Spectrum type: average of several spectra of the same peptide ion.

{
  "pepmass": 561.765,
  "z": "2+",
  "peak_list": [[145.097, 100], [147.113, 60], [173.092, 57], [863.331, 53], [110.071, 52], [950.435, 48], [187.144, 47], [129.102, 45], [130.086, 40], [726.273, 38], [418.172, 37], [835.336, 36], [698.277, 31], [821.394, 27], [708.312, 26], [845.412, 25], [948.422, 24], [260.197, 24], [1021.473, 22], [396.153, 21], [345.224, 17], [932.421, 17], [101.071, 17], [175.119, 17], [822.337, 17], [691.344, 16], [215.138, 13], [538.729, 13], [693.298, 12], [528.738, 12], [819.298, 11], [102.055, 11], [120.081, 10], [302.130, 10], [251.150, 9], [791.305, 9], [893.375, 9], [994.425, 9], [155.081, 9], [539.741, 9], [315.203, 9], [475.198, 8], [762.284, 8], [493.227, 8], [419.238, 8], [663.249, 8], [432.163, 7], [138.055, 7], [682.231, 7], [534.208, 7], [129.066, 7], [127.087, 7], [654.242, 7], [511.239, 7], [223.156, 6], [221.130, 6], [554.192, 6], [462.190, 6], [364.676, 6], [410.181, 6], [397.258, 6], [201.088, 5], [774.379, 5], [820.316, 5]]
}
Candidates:
1) TAEIC[+57.0215]EHLK, carrying a sodium ion in place of a proton (+21.982 Da) at an undetermined site (prob. 0.99)
Protein match: Glycerol kinase (glpK, P0A6F3)
Protein positions: 109-117
Peak annotations:
Imm-E: 102.055
Imm-H: 110.071
y_1-H2O: 129.102
y_1-NH3: 130.086
a_2: 145.097
y_1: 147.113
b_2-H2O: 155.081
b_2: 173.092
int(AE): 201.088
int(HL-CO): 223.156
int(HL): 251.150
y_2: 260.197
b_3: 302.130
y_3: 397.258
y_8^2: 511.239
int(EIC[+57.0215]E[+21.9819]): 554.192
a_6: 698.277
y_5: 708.312
b_6: 726.273
y_6: 821.394
a_7: 835.336
b_7: 863.331
y_7-H2O: 932.421
y_7: 950.435
y_8: 1021.473

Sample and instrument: Organism of origin: Escherichia coli. The data were collected using HCD fragmentation.